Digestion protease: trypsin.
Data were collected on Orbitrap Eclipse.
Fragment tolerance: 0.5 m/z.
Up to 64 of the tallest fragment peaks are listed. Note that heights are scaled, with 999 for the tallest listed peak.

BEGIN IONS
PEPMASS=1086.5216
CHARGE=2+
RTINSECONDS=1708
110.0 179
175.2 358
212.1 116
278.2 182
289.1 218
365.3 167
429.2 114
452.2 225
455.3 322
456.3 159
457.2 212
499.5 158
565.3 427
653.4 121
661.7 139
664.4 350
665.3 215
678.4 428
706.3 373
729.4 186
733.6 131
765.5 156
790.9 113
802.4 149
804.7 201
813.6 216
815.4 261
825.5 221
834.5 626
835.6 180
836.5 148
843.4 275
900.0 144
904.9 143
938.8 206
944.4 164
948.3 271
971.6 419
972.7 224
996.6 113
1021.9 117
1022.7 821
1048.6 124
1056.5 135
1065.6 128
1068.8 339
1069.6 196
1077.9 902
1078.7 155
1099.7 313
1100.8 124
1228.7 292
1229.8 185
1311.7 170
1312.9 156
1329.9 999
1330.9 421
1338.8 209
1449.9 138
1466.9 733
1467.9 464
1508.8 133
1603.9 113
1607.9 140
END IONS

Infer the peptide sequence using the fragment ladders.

Charge 2+ and m/z 1086.5216 put the neutral mass of the precursor at 2171.029 Da.

y ladder (C-terminus first), start = water + proton (19.018):
y1 175.2: +156.2 = R
y2 289.1: +113.9 = N
y3 452.2: +163.1 = Y
y4 565.3: +113.1 = L/I
y5 664.4: +99.1 = V
y7 834.5: +170.1 = possibly A + V, or G + L/I
y8 971.6: +137.1 = H
y9 1099.7: +128.1 = K/Q
y10 1228.7: +129.0 = E
y11 1329.9: +101.2 = T
y12 1466.9: +137.0 = H
y13 1603.9: +137.0 = H
From the last y ion to the whole peptide (MH+): 568.1 = a stretch that the mass alone does not identify

b series (read from the N-terminus; start 1.007, a proton):
b2 278.2: +277.2 = possibly N + Y
b3 365.3: +87.1 = S
b ion 706.3: +341.0 = a stretch that the mass alone does not identify
b ion 843.4: +137.1 = H
b ion 944.4: +101.0 = T
b ion 1508.8: +564.4 = a stretch that the mass alone does not identify
b ion 1607.9: +99.1 = V

Between the cleavages of b 365.3 and y 1603.9, by the precursor mass: 203.8 = possibly F + G, or G + M(+15.99)

Sequence with mass gaps: [277.2]S[203.8]HHTE(K/Q)H[170.1]VLYNR. Read L as L or I.

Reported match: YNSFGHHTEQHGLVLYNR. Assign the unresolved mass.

YN weighs 277.106, for the gap of 277.2.
FG weighs 204.090, for the gap of 203.8.
GL weighs 170.106, for the gap of 170.1.
The whole peptide comes to 2171.030 Da, against 2171.029 measured.

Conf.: 0.99
Fragment assignments:
110.0,H immonium
175.2,y1
278.2,b2
289.1,y2
365.3,b3
452.2,y3
565.3,y4
664.4,y5
678.4,a6
706.3,b6
804.7,b14 2+
815.4,a7
825.5,b7-H2O
834.5,y7
835.6,y7 13C
843.4,b7
944.4,b8
948.3,y16 2+
971.6,y8
972.7,y8 13C
1056.5,b9-NH3
1077.9,p-H2O 2+
1099.7,y9
1100.8,y9 13C
1228.7,y10
1229.8,y10 13C
1311.7,y11-H2O
1312.9,y11-H2O 13C
1329.9,y11
1330.9,y11 13C
1466.9,y12
1467.9,y12 13C
1508.8,b13
1603.9,y13
1607.9,b14